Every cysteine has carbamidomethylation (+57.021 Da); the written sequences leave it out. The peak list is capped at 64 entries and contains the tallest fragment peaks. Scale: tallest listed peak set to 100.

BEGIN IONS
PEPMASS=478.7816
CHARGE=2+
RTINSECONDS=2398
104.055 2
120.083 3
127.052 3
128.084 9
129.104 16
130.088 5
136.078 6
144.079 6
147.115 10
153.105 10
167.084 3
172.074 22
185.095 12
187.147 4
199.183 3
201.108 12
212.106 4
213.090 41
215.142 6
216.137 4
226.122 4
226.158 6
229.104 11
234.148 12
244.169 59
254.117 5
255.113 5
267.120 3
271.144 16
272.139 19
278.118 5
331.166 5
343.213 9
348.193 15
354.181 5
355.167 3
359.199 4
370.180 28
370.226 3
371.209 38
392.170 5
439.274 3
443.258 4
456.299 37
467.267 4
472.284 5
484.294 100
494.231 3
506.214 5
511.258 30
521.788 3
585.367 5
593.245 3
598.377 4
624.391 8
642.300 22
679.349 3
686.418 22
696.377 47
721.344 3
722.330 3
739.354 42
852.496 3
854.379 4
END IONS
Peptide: NGVTLIDPK, probability 60% / NGVTLLDPK, probability 35%
The sequence fits with Ile and with Leu.
Observed mass: 955.549 Da
Explained peaks, assuming the first: 129.104 (y1-H2O); 130.088 (y1-NH3); 144.079 (a2); 147.115 (y1); 172.074 (b2); 226.158 (y2-H2O); 244.169 (y2); 254.117 (b3-NH3); 271.144 (b3); 354.181 (b4-H2O); 355.167 (b4-NH3); 359.199 (y3); 443.258 (internal TLID); 467.267 (b5-H2O); 472.284 (y4); 585.367 (y5); 686.418 (y6)

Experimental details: Conditions of this sample: material: bacterial cells; medium: meat simulation medium; time: exponential growth phase. The peptides come from proteins digested with trypsin. Data were collected with HCD fragmentation on Q Exactive HF-X.